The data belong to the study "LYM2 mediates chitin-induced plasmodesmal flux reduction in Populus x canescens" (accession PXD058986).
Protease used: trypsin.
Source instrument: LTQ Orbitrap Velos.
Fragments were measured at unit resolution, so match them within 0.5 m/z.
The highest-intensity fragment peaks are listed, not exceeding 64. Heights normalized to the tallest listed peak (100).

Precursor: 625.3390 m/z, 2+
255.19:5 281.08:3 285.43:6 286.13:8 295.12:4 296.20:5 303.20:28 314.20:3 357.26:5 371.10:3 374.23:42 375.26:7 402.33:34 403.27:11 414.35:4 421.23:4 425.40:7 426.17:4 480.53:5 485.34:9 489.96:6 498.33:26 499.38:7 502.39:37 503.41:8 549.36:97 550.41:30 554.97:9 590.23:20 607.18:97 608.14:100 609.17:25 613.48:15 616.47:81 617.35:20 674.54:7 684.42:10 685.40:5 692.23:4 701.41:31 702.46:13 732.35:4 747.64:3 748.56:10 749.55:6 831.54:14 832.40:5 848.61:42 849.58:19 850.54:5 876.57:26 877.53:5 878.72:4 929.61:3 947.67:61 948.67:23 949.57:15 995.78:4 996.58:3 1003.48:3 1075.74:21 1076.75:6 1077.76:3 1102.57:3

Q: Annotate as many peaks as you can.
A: 303.20 y2 +QR; 374.23 y3 +A; 502.39 y4 +Q; 701.41 y6 +AQ; 848.61 y7 +F; 995.78 y8 +F; 498.33 y8++; 554.97 y9++ +L; 255.19 b2 +[Formyl]-LL; 402.33 b3 +F; 549.36 b4 +F; 748.56 b6 +AQ; 876.57 b7 +Q; 947.67 b8 +A; 1075.74 b9 +Q; 286.13 y2-NH3; 357.26 y3-NH3; 485.34 y4-NH3; 613.48 y5-NH3; 684.42 y6-NH3; 831.54 y7-NH3; 929.61 b8-H2O; 616.47 prec-H2O++; 375.26 y3 isotope; 403.27 b3 isotope; 503.41 y4 isotope; 550.41 b4 isotope; 685.40 y6-NH3 isotope; 702.46 y6 isotope; 832.40 y7-NH3 isotope; 849.58 y7 isotope; 877.53 b7 isotope; 948.67 b8 isotope; 1076.75 b9 isotope

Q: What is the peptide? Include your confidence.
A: [Formyl]-LLFFAQQAQR
Conf.: fairly confident, 90%

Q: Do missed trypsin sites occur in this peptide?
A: Missed cleavages: none.

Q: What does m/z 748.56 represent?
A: Ion b6 is the peak at m/z 748.56: the first 6 residues (LLFFAQ), charge 1+.